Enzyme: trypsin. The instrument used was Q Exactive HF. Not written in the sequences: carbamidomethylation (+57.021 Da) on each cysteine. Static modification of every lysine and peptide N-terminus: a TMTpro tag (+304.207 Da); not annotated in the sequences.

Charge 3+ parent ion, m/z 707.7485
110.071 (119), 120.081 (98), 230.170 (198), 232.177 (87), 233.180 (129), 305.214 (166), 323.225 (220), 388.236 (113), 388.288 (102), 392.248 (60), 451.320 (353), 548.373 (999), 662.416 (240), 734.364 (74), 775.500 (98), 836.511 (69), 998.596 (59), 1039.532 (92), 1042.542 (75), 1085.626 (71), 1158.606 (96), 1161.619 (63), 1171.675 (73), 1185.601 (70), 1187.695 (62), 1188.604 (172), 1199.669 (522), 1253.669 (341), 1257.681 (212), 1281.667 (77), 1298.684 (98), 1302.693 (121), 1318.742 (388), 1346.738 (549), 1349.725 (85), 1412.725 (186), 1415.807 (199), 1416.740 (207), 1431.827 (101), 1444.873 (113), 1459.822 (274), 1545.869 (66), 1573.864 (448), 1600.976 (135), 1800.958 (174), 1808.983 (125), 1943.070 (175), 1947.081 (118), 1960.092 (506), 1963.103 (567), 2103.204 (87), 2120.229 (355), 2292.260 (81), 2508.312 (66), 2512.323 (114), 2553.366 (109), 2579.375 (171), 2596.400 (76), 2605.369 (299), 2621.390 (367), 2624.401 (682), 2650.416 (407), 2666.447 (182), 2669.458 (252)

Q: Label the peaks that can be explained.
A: y(1) (451.320), y(2) (548.373), y(3) (662.416), y(4) (775.500), b(3) (998.596), b(4) (1085.626), b(5) (1199.669), b(6) (1346.738), b(7) (1459.822), b(8) (1573.864), a(5) (1171.675), a(6) (1318.742), a(7) (1431.827), a(8) (1545.869), imm(F) (120.081), tag ion (305.214)

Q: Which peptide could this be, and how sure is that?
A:
- KCTSNFLNPK: near certain, 99%

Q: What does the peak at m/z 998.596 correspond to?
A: The peak at m/z 998.596 is the ion b(3), which here means the first 3 residues (KCT), charge 1+.

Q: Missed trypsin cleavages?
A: n = 1; after K1.